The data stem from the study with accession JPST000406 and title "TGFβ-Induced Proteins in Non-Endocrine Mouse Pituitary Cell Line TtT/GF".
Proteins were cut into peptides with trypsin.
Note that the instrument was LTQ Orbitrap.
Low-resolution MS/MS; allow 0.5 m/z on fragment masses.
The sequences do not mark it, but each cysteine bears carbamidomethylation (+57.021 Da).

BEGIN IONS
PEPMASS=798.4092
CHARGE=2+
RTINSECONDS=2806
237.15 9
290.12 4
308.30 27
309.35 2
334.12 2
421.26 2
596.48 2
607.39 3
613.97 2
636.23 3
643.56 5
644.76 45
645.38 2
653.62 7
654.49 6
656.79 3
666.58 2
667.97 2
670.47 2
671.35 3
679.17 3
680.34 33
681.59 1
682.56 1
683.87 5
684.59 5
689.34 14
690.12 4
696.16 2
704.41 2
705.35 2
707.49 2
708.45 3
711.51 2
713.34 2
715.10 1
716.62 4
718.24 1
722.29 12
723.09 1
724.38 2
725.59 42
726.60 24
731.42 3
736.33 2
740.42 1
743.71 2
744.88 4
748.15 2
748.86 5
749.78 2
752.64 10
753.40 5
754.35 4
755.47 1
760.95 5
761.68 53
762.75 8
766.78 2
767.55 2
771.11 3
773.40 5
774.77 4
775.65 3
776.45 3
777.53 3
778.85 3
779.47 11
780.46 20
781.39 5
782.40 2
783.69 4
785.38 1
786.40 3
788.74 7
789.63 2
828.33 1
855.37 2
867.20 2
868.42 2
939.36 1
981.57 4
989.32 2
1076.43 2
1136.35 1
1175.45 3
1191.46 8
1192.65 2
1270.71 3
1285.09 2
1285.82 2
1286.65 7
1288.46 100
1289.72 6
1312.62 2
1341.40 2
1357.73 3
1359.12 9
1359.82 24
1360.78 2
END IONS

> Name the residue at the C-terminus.
Lysine, i.e. K.

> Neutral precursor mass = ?
Taking the proton mass 1.00728 off the m/z and then multiplying by 2 gives 1594.804 Da.

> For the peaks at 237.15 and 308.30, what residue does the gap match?
The spacing comes out at 71.15. That corresponds to alanine (A), residue mass 71.04.

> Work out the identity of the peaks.
mz,ion
1288.46,y11+
644.76,y11++
680.34,y12++
308.30,b3+
1359.82,y12+
722.29,b13++
237.15,b2+
1191.46,y10+
748.86,y13++
290.12,b3-H2O+
981.57,y8+
1175.45,b11+
1270.71,y11-H2O+
607.39,y5+
596.48,y10++
1312.62,b12+
989.32,b9+
421.26,y3+
1360.78,y12+ isotope
711.51,b7-H2O+
1192.65,y10+ isotope

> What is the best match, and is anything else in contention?
VHAPPINMESVHMK[+6.0201], 0.99

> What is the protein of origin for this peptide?
Coatomer subunit delta (Arcn1, Q5XJY5), residues 264 to 277.

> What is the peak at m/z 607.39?
The signal at m/z 607.39 is annotated y5+: the last 5 residues (SVHMK), charge 1+.

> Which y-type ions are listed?
y3, y5, y8, y10, y11, y12 and y13.